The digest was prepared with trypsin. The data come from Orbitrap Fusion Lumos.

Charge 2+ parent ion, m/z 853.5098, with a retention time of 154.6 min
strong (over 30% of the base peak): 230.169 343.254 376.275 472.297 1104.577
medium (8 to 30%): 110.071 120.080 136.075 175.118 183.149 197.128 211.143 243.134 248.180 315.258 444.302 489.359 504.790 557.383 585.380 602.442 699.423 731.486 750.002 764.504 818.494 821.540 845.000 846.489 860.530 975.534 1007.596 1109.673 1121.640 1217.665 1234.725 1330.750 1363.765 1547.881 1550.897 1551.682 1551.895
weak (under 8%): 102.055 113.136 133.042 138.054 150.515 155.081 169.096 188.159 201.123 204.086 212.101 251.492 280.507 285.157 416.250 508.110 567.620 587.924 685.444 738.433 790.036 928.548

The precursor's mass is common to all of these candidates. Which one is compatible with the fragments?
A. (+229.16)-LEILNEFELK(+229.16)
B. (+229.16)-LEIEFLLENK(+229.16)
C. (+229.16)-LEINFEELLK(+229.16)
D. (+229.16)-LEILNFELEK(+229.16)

Option C, (+229.16)-LEINFEELLK(+229.16).

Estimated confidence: secure
Annotation:
imm E	102.06
imm F	120.08
tag ion	230.17
internal EI	243.13
a1	315.26
b1	343.25
y1	376.28
a2	444.30
b2	472.30
y2	489.36
a3	557.38
b3	585.38
y3	602.44
b4	699.42
y4	731.49
a5	818.49
parent-NH3²⁺	845.00
b5	846.49
y5	860.53
b6	975.53
y6	1007.60
b7	1104.58
y7	1121.64
b8	1217.67
y8	1234.73
b9	1330.75
y9	1363.77